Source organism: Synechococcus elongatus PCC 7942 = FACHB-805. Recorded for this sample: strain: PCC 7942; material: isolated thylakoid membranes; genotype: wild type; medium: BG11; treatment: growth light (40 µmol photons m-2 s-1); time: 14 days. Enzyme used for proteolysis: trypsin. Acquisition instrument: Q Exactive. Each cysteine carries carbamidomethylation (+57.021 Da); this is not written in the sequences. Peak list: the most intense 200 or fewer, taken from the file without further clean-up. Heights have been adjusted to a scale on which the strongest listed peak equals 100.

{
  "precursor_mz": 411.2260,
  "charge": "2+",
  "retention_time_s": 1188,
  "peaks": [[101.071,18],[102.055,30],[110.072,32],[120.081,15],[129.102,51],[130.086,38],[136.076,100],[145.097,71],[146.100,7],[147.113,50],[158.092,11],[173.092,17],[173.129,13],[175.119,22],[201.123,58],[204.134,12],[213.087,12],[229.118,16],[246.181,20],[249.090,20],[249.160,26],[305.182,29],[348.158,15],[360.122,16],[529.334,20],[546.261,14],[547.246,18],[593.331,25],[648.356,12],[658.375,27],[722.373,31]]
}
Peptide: VEM[Oxidation]TVVK (confidence 98%)
Formula: C35H64N8O12S | Precursor mass error: +1.2 ppm | Cleavages seen: 4 of 6 | Protein match: Pyruvate kinase (Synpcc7942_0098, Q31S39) | Taxon: Synechococcus elongatus
Marked peaks: 102.055 imm E, 129.102 y1-18, 130.086 y1-17, 147.113 y1, 201.123 a2, 229.118 b2, 246.181 y2, 348.158 a3, 529.334 y5-64, 593.331 y5, 658.375 y6-64, 722.373 y6